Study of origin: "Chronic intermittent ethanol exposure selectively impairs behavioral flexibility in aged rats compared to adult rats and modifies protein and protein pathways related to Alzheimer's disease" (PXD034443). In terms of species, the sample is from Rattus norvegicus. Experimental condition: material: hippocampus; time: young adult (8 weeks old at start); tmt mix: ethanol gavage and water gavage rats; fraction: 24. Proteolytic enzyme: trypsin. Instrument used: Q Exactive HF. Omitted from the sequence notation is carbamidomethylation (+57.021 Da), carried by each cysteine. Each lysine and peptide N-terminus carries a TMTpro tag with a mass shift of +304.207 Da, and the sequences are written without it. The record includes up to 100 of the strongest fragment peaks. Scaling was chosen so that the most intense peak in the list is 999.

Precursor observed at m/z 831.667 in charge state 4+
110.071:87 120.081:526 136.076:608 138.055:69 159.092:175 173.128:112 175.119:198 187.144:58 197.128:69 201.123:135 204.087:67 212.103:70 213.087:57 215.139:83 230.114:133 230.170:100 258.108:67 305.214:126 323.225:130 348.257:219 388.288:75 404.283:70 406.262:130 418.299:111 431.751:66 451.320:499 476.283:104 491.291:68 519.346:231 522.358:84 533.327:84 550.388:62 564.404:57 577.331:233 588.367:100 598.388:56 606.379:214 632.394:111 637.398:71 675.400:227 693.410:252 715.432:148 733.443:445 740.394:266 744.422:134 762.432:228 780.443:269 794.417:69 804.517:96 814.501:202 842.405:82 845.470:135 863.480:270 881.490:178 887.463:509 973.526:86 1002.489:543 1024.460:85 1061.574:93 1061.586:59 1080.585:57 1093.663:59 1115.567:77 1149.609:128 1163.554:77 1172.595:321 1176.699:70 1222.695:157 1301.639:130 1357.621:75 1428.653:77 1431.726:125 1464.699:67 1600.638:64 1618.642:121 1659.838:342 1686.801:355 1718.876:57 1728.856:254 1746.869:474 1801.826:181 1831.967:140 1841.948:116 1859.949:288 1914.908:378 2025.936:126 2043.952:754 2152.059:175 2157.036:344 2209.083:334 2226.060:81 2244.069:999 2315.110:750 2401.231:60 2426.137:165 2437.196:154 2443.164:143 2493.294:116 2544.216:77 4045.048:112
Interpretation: TLSSSTQASIEIDSLYEGIDFYTSITR, carrying a sodium ion in place of a proton (+21.982 Da) at an undetermined site
Assignment confidence: good, 90%
Alternative assignments: none in contention
Neutral mass: 3322.639 Da
Matched peaks: 175.119 is y1, 476.283 is y4, 577.331 is y5, 740.394 is y6, 887.463 is y7, 1002.489 is y8, 1115.567 is y9, 1172.595 is y10, 1301.639 is y11, 1464.699 is y12, 1801.826 is y15, 1914.908 is y16, 2043.952 is y17, 2157.036 is y18, 2244.069 is y19, 2315.110 is y20, 2443.164 is y21, 2544.216 is y22, 406.262 is b1, 519.346 is b2, 606.379 is b3, 693.410 is b4, 780.443 is b5, 881.490 is b6, 1080.585 is b8, 1659.838 is b13, 1746.869 is b14, 1859.949 is b15, 2152.059 is b17, 2209.083 is b18, 2437.196 is b20, 2025.936 is y17-H2O, 2226.060 is y19-H2O, 2426.137 is y21-NH3, 588.367 is b3-H2O, 675.400 is b4-H2O, 762.432 is b5-H2O, 863.480 is b6-H2O, 1149.609 is b9-H2O, 1728.856 is b14-H2O, 1841.948 is b15-H2O, 1718.876 is a14, 1831.967 is a15, 173.128 is int(LS-CO), 187.144 is int(IT-CO), 197.128 is int(IT-H2O), 201.123 is int(LS), 212.103 is int(TQ-H2O), 215.139 is int(IT), 230.114 is int(TQ), 120.081 is imm. F, 136.076 is imm. Y, 305.214 is tag ion